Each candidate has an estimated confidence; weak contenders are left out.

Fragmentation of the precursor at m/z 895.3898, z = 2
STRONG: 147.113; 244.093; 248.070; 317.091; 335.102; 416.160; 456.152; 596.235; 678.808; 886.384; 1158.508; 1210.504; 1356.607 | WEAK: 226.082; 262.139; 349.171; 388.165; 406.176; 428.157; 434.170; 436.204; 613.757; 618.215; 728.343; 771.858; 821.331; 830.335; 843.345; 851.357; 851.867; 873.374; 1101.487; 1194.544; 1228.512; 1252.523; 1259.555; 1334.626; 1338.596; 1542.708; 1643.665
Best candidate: unknown

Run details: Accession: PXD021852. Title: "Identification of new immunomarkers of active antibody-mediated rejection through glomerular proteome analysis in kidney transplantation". Organism: Homo sapiens. Recorded for this sample: material: laser-microdissected glomeruli from FFPE kidney allograft biopsy. The proteins were cleaved with trypsin. Spectrometer: Orbitrap Fusion Lumos.